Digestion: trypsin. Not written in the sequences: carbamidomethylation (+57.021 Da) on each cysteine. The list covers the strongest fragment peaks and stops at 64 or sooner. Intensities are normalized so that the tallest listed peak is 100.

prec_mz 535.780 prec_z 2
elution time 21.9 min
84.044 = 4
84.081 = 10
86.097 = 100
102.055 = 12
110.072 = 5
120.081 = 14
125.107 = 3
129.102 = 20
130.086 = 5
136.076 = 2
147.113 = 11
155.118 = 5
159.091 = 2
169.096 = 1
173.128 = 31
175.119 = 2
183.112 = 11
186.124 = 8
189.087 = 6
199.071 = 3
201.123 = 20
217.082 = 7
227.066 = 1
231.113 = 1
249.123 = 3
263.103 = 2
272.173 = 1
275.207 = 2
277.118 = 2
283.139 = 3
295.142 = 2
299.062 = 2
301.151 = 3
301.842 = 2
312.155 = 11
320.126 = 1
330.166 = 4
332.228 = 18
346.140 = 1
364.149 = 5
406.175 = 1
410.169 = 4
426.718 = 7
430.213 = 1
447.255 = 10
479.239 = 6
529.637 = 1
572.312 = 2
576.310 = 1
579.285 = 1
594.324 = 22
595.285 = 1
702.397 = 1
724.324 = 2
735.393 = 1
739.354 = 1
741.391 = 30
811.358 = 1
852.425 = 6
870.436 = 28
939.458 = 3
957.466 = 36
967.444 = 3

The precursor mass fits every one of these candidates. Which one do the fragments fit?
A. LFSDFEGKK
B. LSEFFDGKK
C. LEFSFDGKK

The answer is B, LSEFFDGKK.

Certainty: 99%
Peak identities:
86.097 Imm-L/I
957.466 y8
173.128 a2
741.391 y6
870.436 y7
594.324 y5
129.102 y1-H2O
201.123 b2
332.228 y3
120.081 Imm-F
102.055 Imm-E
183.112 b2-H2O
147.113 y1
312.155 b3-H2O
84.081 Imm-K-NH3
447.255 y4
186.124 int(GK)
217.082 int(SE)
426.718 y7-H2O^2
852.425 y7-H2O
479.239 y8^2
189.087 int(SE-CO)
130.086 y1-NH3
364.149 int(SEF)
84.044 Imm-E-H2O
410.169 int(FFD)
330.166 b3
301.151 int(DGK)
249.123 int(EF-CO)
199.071 int(SE-H2O)
939.458 y8-H2O
277.118 int(EF)
295.142 int(FF)
275.207 y2
263.103 int(FD)
346.140 int(SEF-H2O)
576.310 y5-H2O
320.126 int(FDG)